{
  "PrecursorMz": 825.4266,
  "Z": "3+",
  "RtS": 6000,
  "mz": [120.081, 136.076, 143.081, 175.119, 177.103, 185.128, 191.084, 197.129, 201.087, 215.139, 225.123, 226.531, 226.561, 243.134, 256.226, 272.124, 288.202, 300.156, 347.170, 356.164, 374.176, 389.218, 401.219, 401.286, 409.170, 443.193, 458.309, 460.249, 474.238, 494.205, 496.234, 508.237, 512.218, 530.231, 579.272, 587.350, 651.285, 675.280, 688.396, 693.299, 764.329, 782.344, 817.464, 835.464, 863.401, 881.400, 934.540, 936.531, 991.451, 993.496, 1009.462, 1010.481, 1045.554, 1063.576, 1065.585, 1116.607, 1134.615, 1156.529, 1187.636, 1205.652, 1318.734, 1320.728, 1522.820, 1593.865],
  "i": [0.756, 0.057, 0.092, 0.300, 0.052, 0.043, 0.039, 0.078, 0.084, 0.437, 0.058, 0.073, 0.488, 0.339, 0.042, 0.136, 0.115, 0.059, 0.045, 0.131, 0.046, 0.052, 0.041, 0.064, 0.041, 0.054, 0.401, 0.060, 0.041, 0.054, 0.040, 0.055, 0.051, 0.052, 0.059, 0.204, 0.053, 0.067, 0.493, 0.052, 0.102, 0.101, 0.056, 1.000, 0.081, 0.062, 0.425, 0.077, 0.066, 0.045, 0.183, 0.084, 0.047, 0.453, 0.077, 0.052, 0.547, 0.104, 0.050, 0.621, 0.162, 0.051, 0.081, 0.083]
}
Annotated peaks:
y1	175.119
y2	288.202
y3	401.286
y4	458.309
y5	587.350
y6	688.396
y7	835.464
y8	934.540
y9	1063.576
y10	1134.615
y11	1205.652
y12	1318.734
y14	1522.820
y15	1593.865
b2	243.134
b3	374.176
b7	782.344
b8	881.400
b10	1009.462
b11	1156.529
y7-H2O	817.464
y9-H2O	1045.554
y10-H2O	1116.607
y11-H2O	1187.636
b2-H2O	225.123
b3-H2O	356.164
b4-H2O	443.193
b5-H2O	530.231
b6-H2O	693.299
b7-H2O	764.329
b8-H2O	863.401
b10-H2O	991.451
a2	215.139
internal-AA	143.081
internal-IA	185.128
internal-AE	201.087
internal-AAE	272.124
internal-AEV	300.156
internal-AGFI	389.218
internal-SSYA	409.170
imm(F)	120.081
imm(Y)	136.076
Possible peptides:
#1 EIMSSYAVAGFIAAEVFTEGLIR 99%
Modifications: none
Monoisotopic mass: 2473.2563 Da
Precursor mass error: +0.7 ppm
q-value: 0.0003
Precursor neutral mass: 2473.258 Da

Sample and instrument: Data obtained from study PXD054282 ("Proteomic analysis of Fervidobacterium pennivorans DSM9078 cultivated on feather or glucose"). Taxon: Fervidobacterium pennivorans DSM 9078. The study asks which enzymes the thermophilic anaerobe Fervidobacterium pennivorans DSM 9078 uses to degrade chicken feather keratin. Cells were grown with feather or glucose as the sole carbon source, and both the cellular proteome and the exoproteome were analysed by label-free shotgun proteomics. Recorded for this sample: strain: DSM 9078; genome: CP003260. The peptides come from proteins digested with trypsin. Tandem mass spectra were obtained on Orbitrap Exploris 480.